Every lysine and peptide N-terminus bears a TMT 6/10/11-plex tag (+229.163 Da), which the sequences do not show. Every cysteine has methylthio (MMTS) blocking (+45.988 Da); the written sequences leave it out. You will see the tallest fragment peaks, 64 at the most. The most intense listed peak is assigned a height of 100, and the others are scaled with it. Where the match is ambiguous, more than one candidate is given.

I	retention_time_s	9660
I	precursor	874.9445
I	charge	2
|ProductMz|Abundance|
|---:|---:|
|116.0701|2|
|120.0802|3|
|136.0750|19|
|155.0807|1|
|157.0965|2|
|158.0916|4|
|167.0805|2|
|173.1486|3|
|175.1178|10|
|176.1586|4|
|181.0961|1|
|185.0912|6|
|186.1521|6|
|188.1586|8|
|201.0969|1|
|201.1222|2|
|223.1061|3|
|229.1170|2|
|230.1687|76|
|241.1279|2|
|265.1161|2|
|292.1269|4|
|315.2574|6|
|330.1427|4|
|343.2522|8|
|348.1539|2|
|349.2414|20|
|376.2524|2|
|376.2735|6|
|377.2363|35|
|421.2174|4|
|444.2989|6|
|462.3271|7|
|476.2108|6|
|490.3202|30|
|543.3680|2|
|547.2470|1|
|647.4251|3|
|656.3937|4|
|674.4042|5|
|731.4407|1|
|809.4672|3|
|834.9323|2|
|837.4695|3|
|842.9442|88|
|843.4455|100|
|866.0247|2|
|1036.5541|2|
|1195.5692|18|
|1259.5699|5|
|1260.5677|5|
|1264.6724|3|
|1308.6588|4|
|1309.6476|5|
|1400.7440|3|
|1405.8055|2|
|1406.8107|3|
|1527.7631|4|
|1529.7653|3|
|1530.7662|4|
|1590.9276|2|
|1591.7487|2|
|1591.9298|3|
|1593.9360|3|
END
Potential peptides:
  FLPSYQAVEYM[Oxidation]R: confident
Formula: C78[13C]4H122N17[15N]O22S
Explained intensity: 79%
Cleavages seen: 7 of 11
Neutral mass: 1747.874 Da
Stretches of unproven order: P3-S4, Q6-A7, V8-E9, Y10-M11
Fragment assignments: 175.12 [y1] | 1259.57 [y10] | 377.24 [b1] | 490.32 [b2] | 674.40 [b4] | 837.47 [b5] | 1036.55 [b7] | 1264.67 [b9] | 158.09 [y1-NH3] | 421.22 [y3-CH4SO] | 1195.57 [y10-CH4SO] | 1308.66 [y11-CH4SO] | 656.39 [b4-H2O] | 349.24 [a1] | 462.33 [a2] | 809.47 [a5] | 842.94 [p-CH4SO++] | 330.14 [int(PSY-H2O)] | 348.15 [int(PSY)] | 476.21 [int(PSYQ)] | 547.25 [int(PSYQA)] | 120.08 [immonium F] | 136.08 [immonium Y] | 230.17 [intact tag] | 843.45 [p-CH4SO++ isotope] | 1260.57 [y10 isotope]

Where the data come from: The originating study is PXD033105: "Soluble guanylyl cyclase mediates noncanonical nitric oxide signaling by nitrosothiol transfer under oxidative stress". Species listed for the study: Mus musculus and Rattus norvegicus. The proteins underwent trypsin digestion. Run on Q Exactive HF.